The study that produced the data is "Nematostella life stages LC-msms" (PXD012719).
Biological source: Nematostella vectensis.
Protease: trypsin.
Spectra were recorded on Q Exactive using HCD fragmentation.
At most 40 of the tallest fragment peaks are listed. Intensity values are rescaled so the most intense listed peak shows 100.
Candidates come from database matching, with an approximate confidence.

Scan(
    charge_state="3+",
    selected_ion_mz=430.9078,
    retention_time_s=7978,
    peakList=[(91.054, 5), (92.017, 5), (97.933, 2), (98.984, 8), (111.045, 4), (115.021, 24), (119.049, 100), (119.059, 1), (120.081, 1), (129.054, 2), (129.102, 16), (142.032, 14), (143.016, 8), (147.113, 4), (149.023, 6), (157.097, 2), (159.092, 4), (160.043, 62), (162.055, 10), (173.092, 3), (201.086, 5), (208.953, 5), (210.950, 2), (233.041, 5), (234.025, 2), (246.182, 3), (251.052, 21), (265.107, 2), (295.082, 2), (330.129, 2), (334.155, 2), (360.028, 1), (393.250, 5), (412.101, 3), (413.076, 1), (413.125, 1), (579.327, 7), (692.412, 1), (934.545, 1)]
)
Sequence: GVAEELLWFVK, 0.90
Modifications: none
Elemental formula: C63H95N13O16
Theoretical neutral mass: 1289.7020 Da
Precursor mass error: -0.3 ppm
Explained intensity: 12%
Source protein: Thymidylate synthase (NEMVEDRAFT_v1g227987, A7RH38)
Measured neutral mass: 1289.702 Da
Assignments:
y1 +K	147.113
y2 +V	246.182
y3 +F	393.250
y4 +W	579.327
y5 +L	692.412
y7 +EL	934.545
b2 +GV	157.097
a2	129.102
Imm-F	120.081
Imm-W	159.092